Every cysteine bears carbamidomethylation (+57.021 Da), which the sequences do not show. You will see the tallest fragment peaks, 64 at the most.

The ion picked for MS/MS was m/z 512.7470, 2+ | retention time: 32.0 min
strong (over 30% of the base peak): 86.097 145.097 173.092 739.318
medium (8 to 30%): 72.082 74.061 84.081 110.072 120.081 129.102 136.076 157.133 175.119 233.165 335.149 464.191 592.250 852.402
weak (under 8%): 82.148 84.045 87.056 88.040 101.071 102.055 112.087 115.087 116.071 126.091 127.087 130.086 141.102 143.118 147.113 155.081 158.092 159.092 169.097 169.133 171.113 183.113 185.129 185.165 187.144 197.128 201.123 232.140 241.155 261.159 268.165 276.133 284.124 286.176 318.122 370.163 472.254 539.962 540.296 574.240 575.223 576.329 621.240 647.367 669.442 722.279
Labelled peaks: a1 (74.06) | E-H2O immonium (84.05) | L/I immonium (86.10) | Q immonium (101.07) | E immonium (102.06) | R-NH3 immonium (112.09) | F immonium (120.08) | a2 (145.10) | b2-H2O (155.08) | int(AI-CO) (157.13) | y1-NH3 (158.09) | b2 (173.09) | y1 (175.12) | int(AI) (185.13) | int(IF-CO) (233.17) | int(IF) (261.16) | b3-H2O (268.17) | int(FQ) (276.13) | b3 (286.18) | y2-NH3 (318.12) | y2 (335.15) | y5++ (370.16) | y3 (464.19) | y4-H2O (574.24) | y4-NH3 (575.22) | y4 (592.25) | y5 (739.32) | y6 (852.40)
Matches:
* TAIFQECR (0.99)
PTMs: only the fixed ones
Monoisotopic mass: 1023.4808 Da
Mass error: -1.3 ppm
Matched intensity: 73%
Bond coverage: 6 of 7
Measured neutral mass: 1023.479 Da
Residues the ladder does not order: T1-A2

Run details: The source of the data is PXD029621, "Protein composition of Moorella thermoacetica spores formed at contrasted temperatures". Species sampled: Moorella thermoacetica ATCC 39073. Experimental condition: strain: ATCC 39073; material: spores; treatment: sporulation at 55 °C; medium: meat liver agar; extract: total spore protein extract. Protein digestion was performed with trypsin. The mass spectrometer used was Exactive Plus, with HCD as the fragmentation method.